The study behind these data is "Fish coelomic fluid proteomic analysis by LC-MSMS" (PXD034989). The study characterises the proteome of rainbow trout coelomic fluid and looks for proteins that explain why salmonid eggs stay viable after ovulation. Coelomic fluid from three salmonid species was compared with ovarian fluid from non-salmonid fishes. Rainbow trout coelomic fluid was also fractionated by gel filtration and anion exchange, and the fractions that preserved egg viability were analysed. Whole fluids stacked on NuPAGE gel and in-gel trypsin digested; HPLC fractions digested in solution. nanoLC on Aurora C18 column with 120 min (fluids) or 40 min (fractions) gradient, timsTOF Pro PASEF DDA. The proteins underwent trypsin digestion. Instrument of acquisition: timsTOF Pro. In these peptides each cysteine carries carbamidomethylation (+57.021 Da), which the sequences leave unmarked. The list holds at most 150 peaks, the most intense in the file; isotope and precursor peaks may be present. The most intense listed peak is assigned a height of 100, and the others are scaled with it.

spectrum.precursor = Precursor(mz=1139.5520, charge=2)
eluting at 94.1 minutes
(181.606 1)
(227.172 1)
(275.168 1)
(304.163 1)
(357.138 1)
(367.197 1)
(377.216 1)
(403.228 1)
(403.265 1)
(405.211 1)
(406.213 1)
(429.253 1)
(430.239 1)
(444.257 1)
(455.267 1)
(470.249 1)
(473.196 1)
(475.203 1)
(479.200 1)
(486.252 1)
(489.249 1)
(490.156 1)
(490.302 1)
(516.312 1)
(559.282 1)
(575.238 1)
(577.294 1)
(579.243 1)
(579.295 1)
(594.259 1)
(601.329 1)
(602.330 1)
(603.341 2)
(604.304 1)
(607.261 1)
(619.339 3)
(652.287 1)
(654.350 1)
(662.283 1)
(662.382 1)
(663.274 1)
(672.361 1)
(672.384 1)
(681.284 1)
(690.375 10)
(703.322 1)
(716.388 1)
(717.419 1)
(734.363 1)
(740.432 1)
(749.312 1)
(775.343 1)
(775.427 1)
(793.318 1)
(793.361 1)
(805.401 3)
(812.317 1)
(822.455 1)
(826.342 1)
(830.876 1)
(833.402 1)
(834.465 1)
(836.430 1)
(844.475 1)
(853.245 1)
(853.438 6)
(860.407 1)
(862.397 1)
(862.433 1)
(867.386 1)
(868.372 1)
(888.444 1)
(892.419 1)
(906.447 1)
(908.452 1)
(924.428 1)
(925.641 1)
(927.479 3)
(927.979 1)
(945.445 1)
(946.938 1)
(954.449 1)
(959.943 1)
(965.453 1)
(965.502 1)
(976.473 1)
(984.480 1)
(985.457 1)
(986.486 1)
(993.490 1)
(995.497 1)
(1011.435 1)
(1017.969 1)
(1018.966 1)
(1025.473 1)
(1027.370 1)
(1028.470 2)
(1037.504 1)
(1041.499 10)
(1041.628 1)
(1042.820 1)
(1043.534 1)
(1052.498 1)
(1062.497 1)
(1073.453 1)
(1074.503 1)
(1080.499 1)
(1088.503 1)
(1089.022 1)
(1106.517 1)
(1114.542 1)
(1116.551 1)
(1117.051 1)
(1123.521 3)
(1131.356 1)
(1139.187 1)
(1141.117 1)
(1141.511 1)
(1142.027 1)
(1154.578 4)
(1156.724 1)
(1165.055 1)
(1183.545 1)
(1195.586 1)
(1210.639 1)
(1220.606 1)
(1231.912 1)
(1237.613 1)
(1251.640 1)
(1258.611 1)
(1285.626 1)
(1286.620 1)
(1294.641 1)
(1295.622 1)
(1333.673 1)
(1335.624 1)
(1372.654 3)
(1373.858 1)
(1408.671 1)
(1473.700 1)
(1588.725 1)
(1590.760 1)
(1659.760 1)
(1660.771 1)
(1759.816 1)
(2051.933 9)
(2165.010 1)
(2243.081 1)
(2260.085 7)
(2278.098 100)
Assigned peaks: {"304.163": "y2", "403.228": "y3", "516.312": "y4", "603.341": "y5", "853.438": "y7", "984.480": "y8", "1041.499": "y9", "1154.578": "y10", "1285.626": "y11", "1372.654": "y12", "1473.700": "y13", "1659.760": "y15", "954.449": "y17^2+", "2051.933": "y19", "2165.010": "y20", "227.172": "b2", "619.339": "b6", "690.375": "b7", "805.401": "b8", "906.447": "b9", "993.490": "b10", "1237.613": "b12", "1294.641": "b13", "1588.725": "b15", "945.445": "y17-H2O^2+", "1017.969": "y19-NH3^2+", "1074.503": "y20-NH3^2+", "601.329": "b6-H2O", "672.361": "b7-H2O", "888.444": "b9-H2O", "1106.517": "b11-H2O", "662.382": "a7", "2278.098": "precursor", "405.211": "internal LSGF", "1660.771": "y15 isotope"}
Hits:
1. LLSGFTADTSMLGMYSSLVER | very high
Modifications: none
Elemental formula: C99H160N24O33S2
Precursor mass error: -5.6 ppm
Explained intensity: 75%
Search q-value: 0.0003
Residues whose order the peaks leave open: S3-G4, F5-T6, E20-R21